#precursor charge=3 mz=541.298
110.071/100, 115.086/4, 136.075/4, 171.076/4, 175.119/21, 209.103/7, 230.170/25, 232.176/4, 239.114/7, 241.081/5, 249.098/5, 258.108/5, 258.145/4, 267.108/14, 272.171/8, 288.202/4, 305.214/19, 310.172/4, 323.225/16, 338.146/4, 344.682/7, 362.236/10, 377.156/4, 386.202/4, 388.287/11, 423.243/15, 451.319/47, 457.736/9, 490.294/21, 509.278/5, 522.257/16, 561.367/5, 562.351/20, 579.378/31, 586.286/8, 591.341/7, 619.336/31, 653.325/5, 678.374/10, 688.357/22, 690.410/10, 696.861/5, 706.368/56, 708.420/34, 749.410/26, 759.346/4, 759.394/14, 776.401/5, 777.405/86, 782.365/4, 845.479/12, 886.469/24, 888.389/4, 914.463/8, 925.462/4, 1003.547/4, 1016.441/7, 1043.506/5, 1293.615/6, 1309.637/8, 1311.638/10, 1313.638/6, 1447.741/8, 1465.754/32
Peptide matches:
* [TMTpro]-GQESAHEQK[TMTpro]: 99%
Formula: C56[13C]14H114N16[15N]4O23
Monoisotopic mass: 1620.8717 Da
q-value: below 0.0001
Order taken from the database: none
Annotated peaks:
110.071/100 "immonium H", 115.086/4 "n/a", 136.075/4 "n/a", 171.076/4 "n/a", 175.119/21 "n/a", 209.103/7 "AH internal", 230.170/25 "n/a", 232.176/4 "n/a", 239.114/7 "HE-28 internal", 241.081/5 "n/a", 249.098/5 "HE-18 internal", 258.108/5 "QE internal", 258.145/4 "n/a", 267.108/14 "HE internal", 272.171/8 "n/a", 288.202/4 "n/a", 305.214/19 "intact tag", 310.172/4 "n/a", 323.225/16 "n/a", 338.146/4 "AHE internal", 344.682/7 "n/a", 362.236/10 "b1", 377.156/4 "n/a", 386.202/4 "n/a", 388.287/11 "n/a", 423.243/15 "y4(2+)", 451.319/47 "y1", 457.736/9 "b6(2+)", 490.294/21 "b2", 509.278/5 "n/a", 522.257/16 "b7(2+)", 561.367/5 "y2-18", 562.351/20 "y2-17", 579.378/31 "y2", 586.286/8 "b8(2+)", 591.341/7 "a3", 619.336/31 "b3", 653.325/5 "n/a", 678.374/10 "a4", 688.357/22 "b4-18", 690.410/10 "y3-18", 696.861/5 "n/a", 706.368/56 "b4", 708.420/34 "y3", 749.410/26 "a5", 759.346/4 "n/a", 759.394/14 "b5-18", 776.401/5 "n/a", 777.405/86 "b5", 782.365/4 "n/a", 845.479/12 "y4", 886.469/24 "a6", 888.389/4 "n/a", 914.463/8 "b6", 925.462/4 "n/a", 1003.547/4 "y6", 1016.441/7 "n/a", 1043.506/5 "b7", 1293.615/6 "n/a", 1309.637/8 "n/a", 1311.638/10 "n/a", 1313.638/6 "n/a", 1447.741/8 "n/a", 1465.754/32 "n/a"

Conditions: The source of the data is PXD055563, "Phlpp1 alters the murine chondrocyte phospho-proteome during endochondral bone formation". Derived from Mus musculus. Recorded for this sample: material: chondrocytes; extract: total protein (unenriched); fraction: 06. The sample was digested using trypsin. Instrument: Orbitrap Fusion Lumos.